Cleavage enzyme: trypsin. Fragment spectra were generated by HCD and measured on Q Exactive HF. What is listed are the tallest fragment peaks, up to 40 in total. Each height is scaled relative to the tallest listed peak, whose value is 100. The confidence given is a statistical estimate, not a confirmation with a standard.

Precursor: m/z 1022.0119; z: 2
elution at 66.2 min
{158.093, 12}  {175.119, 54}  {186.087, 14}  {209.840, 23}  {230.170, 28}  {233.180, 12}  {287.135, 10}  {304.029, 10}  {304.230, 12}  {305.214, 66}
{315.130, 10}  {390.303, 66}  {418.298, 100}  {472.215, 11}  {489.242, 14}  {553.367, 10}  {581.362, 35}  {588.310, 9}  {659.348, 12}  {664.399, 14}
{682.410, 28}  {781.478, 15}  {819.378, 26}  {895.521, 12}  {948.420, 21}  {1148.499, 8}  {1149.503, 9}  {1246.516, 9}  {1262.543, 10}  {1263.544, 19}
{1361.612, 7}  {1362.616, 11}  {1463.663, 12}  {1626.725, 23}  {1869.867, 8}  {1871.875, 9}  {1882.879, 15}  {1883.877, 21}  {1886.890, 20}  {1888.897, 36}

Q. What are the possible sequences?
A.
  [+304.2071]-LYTVNAEEC[+57.0215]AVGQER: very strong

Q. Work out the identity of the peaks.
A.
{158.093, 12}[y1-NH3]  {175.119, 54}[y1]  {186.087, 14}[internal NA]  {209.840, 23}[?]  {230.170, 28}[?]  {233.180, 12}[?]  {287.135, 10}[y2-NH3]  {304.029, 10}[?]  {304.230, 12}[?]  {305.214, 66}[cleaved tag]
{315.130, 10}[internal NAE]  {390.303, 66}[a1]  {418.298, 100}[b1]  {472.215, 11}[y4-NH3]  {489.242, 14}[y4]  {553.367, 10}[a2]  {581.362, 35}[b2]  {588.310, 9}[y5]  {659.348, 12}[y6]  {664.399, 14}[b3-H2O]
{682.410, 28}[b3]  {781.478, 15}[b4]  {819.378, 26}[y7]  {895.521, 12}[b5]  {948.420, 21}[y8]  {1148.499, 8}[y10]  {1149.503, 9}[y10 iso1]  {1246.516, 9}[?]  {1262.543, 10}[y11]  {1263.544, 19}[?]
{1361.612, 7}[y12]  {1362.616, 11}[y12 iso1]  {1463.663, 12}[?]  {1626.725, 23}[?]  {1869.867, 8}[?]  {1871.875, 9}[?]  {1882.879, 15}[?]  {1883.877, 21}[?]  {1886.890, 20}[?]  {1888.897, 36}[?]